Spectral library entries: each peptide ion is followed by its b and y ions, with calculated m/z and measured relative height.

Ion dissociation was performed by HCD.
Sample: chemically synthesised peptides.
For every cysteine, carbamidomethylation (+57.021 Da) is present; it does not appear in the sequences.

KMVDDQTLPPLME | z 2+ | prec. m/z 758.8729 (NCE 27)
148.060 9 y1
279.101 21 y2
359.211 1 b3
474.238 1 b4
489.238 9 y4
514.758 8 b9^2
563.284 7 b10^2
586.291 100 y5
589.265 1 b5
619.826 4 b11^2
685.346 3 b12^2
717.324 2 b6
818.371 4 b7
931.455 64 b8
1028.508 3 b9
1238.645 12 b11
1369.685 1 b12

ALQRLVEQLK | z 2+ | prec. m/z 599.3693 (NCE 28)
147.113 64 y1
260.197 41 y2
388.255 18 y3
405.745 7 b7^2
469.775 31 b8^2
517.298 18 y4
582.372 9 b5
681.441 39 b6
810.483 75 b7
938.542 100 b8
1051.626 87 b9

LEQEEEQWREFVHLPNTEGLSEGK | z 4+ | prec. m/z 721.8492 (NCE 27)
147.113 25 y1
204.134 17 y2
243.134 72 b2
371.193 6 b3
420.209 12 y4
516.254 33 y10^2
572.796 13 y11^2
580.937 9 b13^3
590.314 14 y6
641.325 14 y12^2
679.305 6 b10^2
690.859 14 y13^2
719.357 7 y7
752.706 7 y19^3
795.721 18 y20^3
838.735 41 y21^3
870.902 20 b13^2
881.421 100 y22^3
913.428 11 b23^3
924.435 39 y23^3
934.448 10 y9
1031.500 99 y10
1032.992 6 b16^2
1144.584 11 y11
1281.643 5 y12

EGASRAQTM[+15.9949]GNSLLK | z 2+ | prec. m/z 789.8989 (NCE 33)
147.113 86 y1
260.197 100 y2
373.281 23 y3
460.313 22 y4
501.242 14 b5
560.246 20 b11^2
603.762 68 b12^2
631.377 13 y6
700.337 33 b7
725.378 18 y14^2
801.385 22 b8
948.420 12 b9
1119.485 17 b11
1319.601 59 b13

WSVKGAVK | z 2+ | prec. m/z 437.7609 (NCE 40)
147.113 100 y1
246.181 25 y2
274.119 20 b2
317.218 14 y3
344.721 4 y7^2
374.240 82 y4
502.335 46 y5
601.403 22 y6
629.341 14 b6
688.435 60 y7

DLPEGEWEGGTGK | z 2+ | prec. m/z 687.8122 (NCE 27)
147.113 1 y1
204.134 1 y2
229.118 3 b2
305.182 1 y3
326.171 1 b3
362.203 1 y4
419.225 2 y5
455.214 1 b4
512.235 1 b5
525.230 1 y10^2
548.267 2 y6
573.757 100 y11^2
630.299 1 y12^2
641.278 1 b6
734.347 4 y7
827.357 1 b7
863.389 1 y8
920.411 10 y9
956.400 1 b8
1049.453 5 y10
1146.506 10 y11

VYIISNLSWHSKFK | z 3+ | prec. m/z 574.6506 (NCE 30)
147.113 15 y1
263.139 75 b2
294.181 15 y2
376.223 12 b3
422.276 2 y3
460.243 2 y7^2
509.308 12 y4
516.785 2 y8^2
573.806 10 y9^2
617.322 76 y10^2
646.367 13 y5
673.864 91 y11^2
690.382 13 b6
730.406 100 y12^2
788.420 2 b13^2
811.938 25 y13^2
832.446 9 y6
919.478 30 y7
1032.562 8 y8
1146.605 7 y9
1233.637 23 y10
1346.722 3 y11

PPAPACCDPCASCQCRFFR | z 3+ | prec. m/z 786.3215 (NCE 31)
175.119 6 y1
195.113 10 b2
266.150 15 b3
313.182 2 y4^2
363.203 1 b4
744.818 100 y11^2
754.301 11 b7
802.332 3 y12^2
869.328 23 b8
882.347 5 y13^2
962.362 10 y14^2
997.881 8 y15^2
1046.407 33 y16^2
1081.926 14 y17^2
1130.452 14 y18^2
1488.629 2 y11

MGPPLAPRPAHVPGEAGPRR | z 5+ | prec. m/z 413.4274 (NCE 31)
175.119 9 y1
189.069 6 b2
278.669 17 y5^2
280.488 16 y8^3
286.122 2 b3
313.510 2 y9^3
343.191 4 y6^2
371.701 11 y7^2
420.228 100 y8^2
469.762 24 y9^2
499.611 15 y14^3
523.290 22 y15^3
538.291 2 y10^2
560.985 25 y16^3
563.303 3 b11^2
593.336 99 y17^3
622.336 2 y12^2
630.337 5 b19^3
742.395 2 y7
748.913 2 y14^2
839.448 10 y8

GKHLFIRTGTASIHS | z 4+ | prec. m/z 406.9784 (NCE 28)
106.050 23 y1
162.095 12 b3^2
186.124 22 b2
218.637 4 b4^2
222.116 15 y4^2
243.109 100 y2
257.635 7 y5^2
284.845 3 b7^3
292.171 12 b5^2
308.158 1 y6^2
318.527 1 b8^3
323.183 48 b3
337.535 10 b9^3
348.713 2 b6^2
356.193 27 y3
371.217 14 b10^3
394.896 4 b11^3
397.216 4 y11^3
423.907 9 b12^3
426.764 3 b7^2
434.910 3 y12^3
436.267 28 b4
443.225 84 y4
465.244 13 y9^2
477.288 3 b8^2
480.597 11 y13^3
505.798 44 b9^2
514.262 30 y5
521.786 87 y10^2
523.295 5 y14^3
556.322 74 b10^2
583.335 16 b5
591.841 46 b11^2
595.320 60 y11^2
635.357 92 b12^2
651.862 5 y12^2
691.899 2 b13^2
696.419 3 b6

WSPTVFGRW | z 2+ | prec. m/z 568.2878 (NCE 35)
205.097 4 y1
274.119 13 b2
361.198 5 y2
418.220 20 y3
431.732 24 y7^2
565.288 87 y4
664.357 66 y5
765.404 75 y6
775.377 12 b7
862.457 100 y7
931.478 2 b8
949.489 22 y8

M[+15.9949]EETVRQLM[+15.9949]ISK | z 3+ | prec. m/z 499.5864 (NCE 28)
147.113 16 y1
234.145 13 y2
247.636 1 y4^2
277.085 13 b2
304.178 1 y5^2
347.229 6 y3
381.676 1 b6^2
406.128 5 b3
445.705 3 b7^2
446.258 27 y7^2
495.792 20 y8^2
502.247 3 b8^2
546.316 61 y9^2
575.765 8 b9^2
607.348 4 y5
610.837 100 y10^2
675.358 53 y11^2
735.407 3 y6
762.345 1 b6
1003.488 2 b8
1150.523 1 b9

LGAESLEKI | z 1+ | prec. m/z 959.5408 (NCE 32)
242.150 45 b3
260.197 100 y2
371.193 60 b4
389.239 57 y3
458.225 94 b5
502.324 53 y4
571.309 63 b6
589.356 89 y5
700.351 68 b7
718.398 23 y6
789.435 16 y7
828.446 68 b8
846.457 81 y8